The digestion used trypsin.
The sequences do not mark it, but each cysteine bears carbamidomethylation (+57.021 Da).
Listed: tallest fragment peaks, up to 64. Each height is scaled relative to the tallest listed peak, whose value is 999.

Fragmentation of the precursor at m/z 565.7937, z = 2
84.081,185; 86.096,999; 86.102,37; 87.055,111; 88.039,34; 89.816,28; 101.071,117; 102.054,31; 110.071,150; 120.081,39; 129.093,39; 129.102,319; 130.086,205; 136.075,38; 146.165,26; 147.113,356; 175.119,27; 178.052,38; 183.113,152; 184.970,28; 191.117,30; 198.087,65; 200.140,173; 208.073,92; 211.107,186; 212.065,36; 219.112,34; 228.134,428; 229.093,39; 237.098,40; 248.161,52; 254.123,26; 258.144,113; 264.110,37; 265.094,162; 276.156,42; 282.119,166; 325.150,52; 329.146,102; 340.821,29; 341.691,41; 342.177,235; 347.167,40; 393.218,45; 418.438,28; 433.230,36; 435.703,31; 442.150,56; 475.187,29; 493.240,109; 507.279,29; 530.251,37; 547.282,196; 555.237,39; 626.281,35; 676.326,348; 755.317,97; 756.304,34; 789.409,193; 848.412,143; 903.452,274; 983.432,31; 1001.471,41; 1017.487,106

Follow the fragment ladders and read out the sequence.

In neutral form, the 2+ precursor at m/z 565.7937 has a mass of 1129.573 Da.

y series from the C-terminal end, starting value H2O + H+ (19.018):
y1 147.113: +128.095 = K
y2 248.161: +101.048 = T
y(n) 547.282: +299.121 = a gap, left open
y(n) 676.326: +129.044 = E
y(n) 789.409: +113.083 = L/I
y(n) 903.452: +114.043 = N
y(n) 1017.487: +114.035 = N
The whole peptide (MH+) lies 113.09 above the last y ion, matching L/I

Reading from the N-terminal end, the b series starts at a proton (1.007):
b2 228.134: +227.127 = tentatively A + R, or L/I + N, or Q + V, order unknown
b3 342.177: +114.043 = N

Partial sequence: LNNLE[gap 299.121]TK. I and L are not distinguished.

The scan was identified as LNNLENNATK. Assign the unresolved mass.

NNA weighs 299.123, for the gap of 299.121.
Peptide mass: 1129.573 Da (calculated).

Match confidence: 99%
Peak identities: 86.096 = immonium L/I; 228.134 = b2; 147.113 = y1; 676.326 = y6; 129.102 = y1-H2O; 903.452 = y8; 342.177 = b3; 130.086 = y1-NH3; 547.282 = y5; 789.409 = y7; 211.107 = b2-NH3; 84.081 = immonium K-NH3; 200.140 = a2; 87.055 = immonium N; 1017.487 = y9; 248.161 = y2; 325.150 = b3-NH3; 229.093 = internal NN; 530.251 = y5-NH3; 102.054 = immonium E